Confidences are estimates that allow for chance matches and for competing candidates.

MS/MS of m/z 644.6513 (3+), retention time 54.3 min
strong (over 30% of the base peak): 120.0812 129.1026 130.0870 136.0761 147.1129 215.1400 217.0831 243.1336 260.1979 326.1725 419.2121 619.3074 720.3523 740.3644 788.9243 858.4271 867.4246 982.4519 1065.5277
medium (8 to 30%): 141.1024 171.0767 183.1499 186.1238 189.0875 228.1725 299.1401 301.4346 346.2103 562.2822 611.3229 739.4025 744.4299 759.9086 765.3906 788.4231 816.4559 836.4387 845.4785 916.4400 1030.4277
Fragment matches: 147.1129 is y1 +K | 346.2103 is y3 +AQ | 562.2822 is y5 +TD | 619.3074 is y6 +G | 720.3523 is y7 +T | 867.4246 is y8 +F | 982.4519 is y9 +D | 611.3229 is b4 | 740.3644 is b5 +E | 419.2121 is b6^2 +P | 1065.5277 is b8 +LD | 129.1026 is y1-18 | 130.0870 is y1-17 | 299.1401 is a2 | 189.0875 is internal TD-28 | 217.0831 is internal TD | 326.1725 is internal VEP | 120.0812 is imm. F | 136.0761 is imm. Y
Candidates:
1. YYK(cam)VEPLDFTGTDAQK (tentative, 45%)
2. (cam)-YYKVEPLDFTGTDAQK (doubtful, 25%)
The doubt is over which residue is modified.

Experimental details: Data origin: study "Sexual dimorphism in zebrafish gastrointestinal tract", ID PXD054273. The material is from Danio rerio. Recorded for this sample: material: gastrointestinal tract. Proteins were proteolysed with trypsin. For these measurements the instrument was Q Exactive HF and fragmentation was done by HCD.